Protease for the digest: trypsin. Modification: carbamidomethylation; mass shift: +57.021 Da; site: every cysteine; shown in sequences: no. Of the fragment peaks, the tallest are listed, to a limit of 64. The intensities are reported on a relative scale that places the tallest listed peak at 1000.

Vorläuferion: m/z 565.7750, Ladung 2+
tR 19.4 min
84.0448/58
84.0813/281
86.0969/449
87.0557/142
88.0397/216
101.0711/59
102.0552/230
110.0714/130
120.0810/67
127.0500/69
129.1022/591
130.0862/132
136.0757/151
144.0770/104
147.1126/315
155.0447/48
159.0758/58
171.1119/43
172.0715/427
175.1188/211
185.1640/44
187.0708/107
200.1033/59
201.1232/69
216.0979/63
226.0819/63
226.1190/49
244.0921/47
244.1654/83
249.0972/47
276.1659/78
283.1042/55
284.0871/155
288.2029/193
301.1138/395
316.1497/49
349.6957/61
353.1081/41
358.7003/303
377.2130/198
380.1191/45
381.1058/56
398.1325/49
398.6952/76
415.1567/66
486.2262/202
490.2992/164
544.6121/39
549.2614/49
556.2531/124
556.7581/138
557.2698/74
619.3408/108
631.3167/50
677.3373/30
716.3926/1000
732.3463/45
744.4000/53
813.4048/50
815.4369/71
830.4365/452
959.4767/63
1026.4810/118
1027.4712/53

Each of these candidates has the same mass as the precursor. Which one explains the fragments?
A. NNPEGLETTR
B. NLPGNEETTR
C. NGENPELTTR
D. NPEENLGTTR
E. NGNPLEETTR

Option C, NGENPELTTR. Totals of matched b and y ions: 4 for A, 3 for B, 12 for C, 3 for D and 5 for E.

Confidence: very high, 99%
Peak assignments: [(716.3926, "y6"), (830.4365, "y7"), (86.0969, "imm. L/I"), (172.0715, "b2"), (301.1138, "b3"), (358.7003, "y6(2+)"), (102.0552, "imm. E"), (175.1188, "y1"), (377.2130, "y3"), (490.2992, "y4"), (284.0871, "b3-17"), (87.0557, "a1"), (619.3408, "y5"), (187.0708, "internal-GE"), (144.0770, "a2"), (276.1659, "y2"), (415.1567, "b4"), (216.0979, "internal-EN-28"), (959.4767, "y8"), (226.0819, "internal-EN-18"), (349.6957, "y6-18(2+)"), (84.0448, "imm. E-18"), (159.0758, "internal-GE-28"), (283.1042, "b3-18"), (813.4048, "y7-17"), (398.1325, "b4-17"), (155.0447, "b2-17"), (244.0921, "internal-EN")]